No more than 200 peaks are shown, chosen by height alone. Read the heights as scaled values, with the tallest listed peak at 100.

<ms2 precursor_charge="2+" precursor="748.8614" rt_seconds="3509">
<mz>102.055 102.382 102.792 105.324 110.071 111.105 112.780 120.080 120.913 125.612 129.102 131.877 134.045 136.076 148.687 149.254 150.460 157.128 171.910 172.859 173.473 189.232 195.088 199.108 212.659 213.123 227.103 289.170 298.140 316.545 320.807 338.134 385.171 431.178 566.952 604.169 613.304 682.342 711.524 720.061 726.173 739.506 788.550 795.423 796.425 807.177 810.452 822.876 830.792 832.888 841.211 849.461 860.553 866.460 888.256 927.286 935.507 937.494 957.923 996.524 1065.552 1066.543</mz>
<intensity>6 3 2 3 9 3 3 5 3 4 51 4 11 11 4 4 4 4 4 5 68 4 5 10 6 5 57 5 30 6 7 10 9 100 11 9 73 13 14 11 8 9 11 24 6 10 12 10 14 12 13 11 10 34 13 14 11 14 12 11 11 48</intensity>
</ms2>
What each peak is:
m/z 134.045: y1 +D
m/z 431.178: y4 +PEA
m/z 199.108: b2 +TP
m/z 682.342: b7
m/z 795.423: b8 +L
m/z 866.460: b9 +A
m/z 937.494: b10 +A
m/z 1066.543: b11 +E
m/z 298.140: internal EAP
m/z 385.171: internal PSEA
m/z 102.055: imm(E)
m/z 796.425: b8 isotope
Rank 1: TPSEAPVLAAEPEAD (high)
Theoretical neutral mass: 1495.7042 Da
Bonds covered: 7 of 14
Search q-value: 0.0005
Protein match: Thioredoxin domain-containing protein 5 (TXNDC5, Q8NBS9)
Residues whose order the peaks leave open: T1-P2, S3-V7, P12-A14

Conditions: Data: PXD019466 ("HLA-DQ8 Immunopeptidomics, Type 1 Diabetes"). Sample origin: Homo sapiens. Peptides presented by HLA-DQ8 were immunopurified from one EBV-transformed B lymphoblastoid cell line to identify linear, spliced and modified peptides. The design is a single sample split into HPLC fractions, with no comparison between conditions. Protease: none. Analysis was carried out on Orbitrap Fusion.